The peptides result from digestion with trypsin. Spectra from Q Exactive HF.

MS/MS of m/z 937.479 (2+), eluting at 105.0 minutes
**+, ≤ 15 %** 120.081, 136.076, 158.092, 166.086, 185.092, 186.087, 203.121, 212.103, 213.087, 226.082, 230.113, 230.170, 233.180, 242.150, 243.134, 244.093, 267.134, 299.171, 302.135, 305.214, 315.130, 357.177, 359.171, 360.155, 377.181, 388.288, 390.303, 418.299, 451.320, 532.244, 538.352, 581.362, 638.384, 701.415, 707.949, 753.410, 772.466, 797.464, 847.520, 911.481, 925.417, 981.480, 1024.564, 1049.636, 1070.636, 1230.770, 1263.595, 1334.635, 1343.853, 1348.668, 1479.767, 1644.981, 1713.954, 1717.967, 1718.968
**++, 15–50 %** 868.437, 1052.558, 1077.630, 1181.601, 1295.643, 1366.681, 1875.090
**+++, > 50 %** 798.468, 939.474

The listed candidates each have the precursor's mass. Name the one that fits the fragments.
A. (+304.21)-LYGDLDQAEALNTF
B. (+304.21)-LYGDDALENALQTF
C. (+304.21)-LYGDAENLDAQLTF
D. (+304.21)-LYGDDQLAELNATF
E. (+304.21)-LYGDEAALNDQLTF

Final answer: B, (+304.21)-LYGDDALENALQTF. Matched fragment ions of the b and y series: 6 for A, 13 for B, 8 for C, 7 for D and 7 for E.

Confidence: high
Marked peaks: 166.09 -> y1 | 267.13 -> y2 | 418.30 -> b1 | 581.36 -> b2 | 638.38 -> b3 | 753.41 -> b4 | 868.44 -> b5 | 939.47 -> b6 | 1052.56 -> b7 | 1181.60 -> b8 | 1295.64 -> b9 | 1366.68 -> b10 | 1479.77 -> b11 | 377.18 -> y3-H2O | 1348.67 -> b10-H2O | 390.30 -> a1 | 911.48 -> a6 | 1024.56 -> a7 | 158.09 -> NA-CO internal | 186.09 -> NA internal | 212.10 -> QT-H2O internal | 226.08 -> EN-H2O internal | 230.11 -> QT internal | 242.15 -> LQ internal | 243.13 -> LE internal | 244.09 -> EN internal | 299.17 -> NAL internal | 315.13 -> ENA internal | 357.18 -> LEN internal | 120.08 -> F immonium | 136.08 -> Y immonium | 305.21 -> cleaved tag